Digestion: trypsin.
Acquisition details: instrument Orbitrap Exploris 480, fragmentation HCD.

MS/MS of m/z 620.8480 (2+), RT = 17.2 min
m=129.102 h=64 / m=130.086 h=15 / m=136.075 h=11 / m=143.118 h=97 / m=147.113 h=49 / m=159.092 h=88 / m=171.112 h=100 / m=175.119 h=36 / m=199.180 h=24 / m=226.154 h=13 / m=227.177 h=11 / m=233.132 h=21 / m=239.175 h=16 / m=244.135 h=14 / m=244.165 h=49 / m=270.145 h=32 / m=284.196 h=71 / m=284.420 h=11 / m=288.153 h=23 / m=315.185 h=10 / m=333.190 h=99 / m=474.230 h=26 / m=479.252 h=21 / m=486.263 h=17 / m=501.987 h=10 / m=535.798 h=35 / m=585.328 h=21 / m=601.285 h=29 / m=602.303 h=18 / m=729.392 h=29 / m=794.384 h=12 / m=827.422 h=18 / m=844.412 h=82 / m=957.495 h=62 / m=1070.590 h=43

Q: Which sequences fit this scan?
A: AVLIDKDQNPK
Est. probability: 99%
Other possibilities: n/a

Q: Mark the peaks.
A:
m/z 129.102: y1-H2O+
m/z 130.086: y1-NH3+
m/z 143.118: a2+
m/z 147.113: y1+
m/z 171.112: b2+
m/z 199.180: internal LI-CO
m/z 226.154: y2-H2O+
m/z 227.177: internal LI
m/z 244.165: y2+
m/z 284.196: b3+
m/z 479.252: y8++
m/z 486.263: y4+
m/z 535.798: y9++
m/z 585.328: y10++
m/z 729.392: y6+
m/z 844.412: y7+
m/z 957.495: y8+
m/z 1070.590: y9+

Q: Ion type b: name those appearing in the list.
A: b2 and b3.